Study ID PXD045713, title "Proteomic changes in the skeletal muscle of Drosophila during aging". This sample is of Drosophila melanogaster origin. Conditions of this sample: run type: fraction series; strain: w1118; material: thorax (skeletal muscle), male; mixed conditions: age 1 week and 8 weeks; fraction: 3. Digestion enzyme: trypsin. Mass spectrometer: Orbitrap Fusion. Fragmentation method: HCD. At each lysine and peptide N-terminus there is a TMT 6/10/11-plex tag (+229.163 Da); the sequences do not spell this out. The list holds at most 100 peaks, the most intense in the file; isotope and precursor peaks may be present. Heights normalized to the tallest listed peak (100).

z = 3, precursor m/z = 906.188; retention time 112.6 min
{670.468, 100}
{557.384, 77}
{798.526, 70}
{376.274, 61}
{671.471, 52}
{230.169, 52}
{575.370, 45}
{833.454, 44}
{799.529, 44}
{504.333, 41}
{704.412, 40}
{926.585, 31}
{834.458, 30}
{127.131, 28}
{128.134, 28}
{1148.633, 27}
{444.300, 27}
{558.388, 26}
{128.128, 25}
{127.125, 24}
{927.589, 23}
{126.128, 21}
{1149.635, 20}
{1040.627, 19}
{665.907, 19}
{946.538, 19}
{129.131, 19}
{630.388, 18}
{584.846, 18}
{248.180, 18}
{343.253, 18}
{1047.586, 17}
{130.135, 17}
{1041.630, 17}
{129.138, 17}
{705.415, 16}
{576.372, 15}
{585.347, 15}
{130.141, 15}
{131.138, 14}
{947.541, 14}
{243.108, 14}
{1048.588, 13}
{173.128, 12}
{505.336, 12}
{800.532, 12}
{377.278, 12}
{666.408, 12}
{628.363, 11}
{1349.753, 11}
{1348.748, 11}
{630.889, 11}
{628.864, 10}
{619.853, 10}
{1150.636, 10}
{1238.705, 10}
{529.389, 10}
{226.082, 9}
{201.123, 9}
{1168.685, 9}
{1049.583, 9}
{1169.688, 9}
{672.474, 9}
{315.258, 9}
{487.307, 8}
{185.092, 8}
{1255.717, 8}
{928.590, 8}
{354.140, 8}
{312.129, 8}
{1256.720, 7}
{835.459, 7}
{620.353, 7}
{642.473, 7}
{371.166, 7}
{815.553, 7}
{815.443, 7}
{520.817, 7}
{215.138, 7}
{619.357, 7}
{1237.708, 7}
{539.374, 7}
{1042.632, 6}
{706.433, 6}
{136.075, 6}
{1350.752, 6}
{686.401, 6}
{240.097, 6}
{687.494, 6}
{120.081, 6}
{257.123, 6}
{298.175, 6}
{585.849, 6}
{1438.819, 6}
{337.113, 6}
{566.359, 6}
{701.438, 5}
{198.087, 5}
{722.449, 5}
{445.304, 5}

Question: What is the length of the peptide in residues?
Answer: Residue count: 20.

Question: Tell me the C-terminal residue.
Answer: Lysine, K.

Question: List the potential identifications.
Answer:
- ITLIQQNQSISITTLEEAQK, probability 99%

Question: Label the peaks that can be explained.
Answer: 670.47 [b(4)]; 557.38 [b(3)]; 798.53 [b(5)]; 376.27 [y(1)]; 671.47 [b(4) 13C]; 230.17 [tag ion]; 575.37 [y(3)]; 833.45 [y(5)]; 799.53 [b(5) 13C]; 504.33 [y(2)]; 704.41 [y(4)]; 926.59 [b(6)]; 834.46 [y(5) 13C]; 127.13 [reporter]; 128.13 [reporter]; 1148.63 [y(8)]; 444.30 [b(2)]; 558.39 [b(3) 13C]; 128.13 [reporter]; 127.13 [reporter]; 927.59 [b(6) 13C]; 126.13 [reporter]; 1149.64 [y(8) 13C]; 1040.63 [b(7)]; 946.54 [y(6)]; 129.13 [reporter]; 343.25 [b(1)]; 1047.59 [y(7)]; 130.14 [reporter]; 1041.63 [b(7) 13C]; 129.14 [reporter]; 705.42 [y(4) 13C]; 576.37 [y(3) 13C]; 130.14 [reporter]; 131.14 [reporter]; 947.54 [y(6) 13C]; 243.11 [internal QN]; 1048.59 [y(7) 13C]; 173.13 [internal SI-28]; 505.34 [y(2) 13C]; 800.53 [b(5) 13C2]; 377.28 [y(1) 13C]; 1349.75 [y(10) 13C]; 1348.75 [y(10)]; 1150.64 [y(8) 13C2]; 1238.71 [b(9)-18 13C]; 529.39 [a(3)]; 201.12 [internal SI]; 1168.69 [b(8)]; 1049.58 [y(7) 13C2]; 1169.69 [b(8) 13C]; 672.47 [b(4) 13C2]; 315.26 [a(1)]; 487.31 [y(2)-17]; 1255.72 [b(9)]; 928.59 [b(6) 13C2]; 1256.72 [b(9) 13C]; 835.46 [y(5) 13C2]; 642.47 [a(4)]; 371.17 [internal QQN]; 815.44 [y(5)-18]; 215.14 [internal TL]; 1237.71 [b(9)-18]; 539.37 [b(3)-18]; 1042.63 [b(7) 13C2]; 1350.75 [y(10) 13C2]; 686.40 [y(4)-18]; 257.12 [internal QQ]; 445.30 [b(2) 13C]

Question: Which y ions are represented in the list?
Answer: y1, y2, y3, y4, y5, y6, y7, y8 and y10.

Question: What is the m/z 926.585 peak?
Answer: m/z 926.585 = b(6); the first 6 residues (ITLIQQ), charge 1+.

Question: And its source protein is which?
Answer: Mitochondrial translation initiation factor 3, isoform C (mIF3, A0A384ZD34), residues 59 to 78.

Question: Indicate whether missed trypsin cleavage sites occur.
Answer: It has none.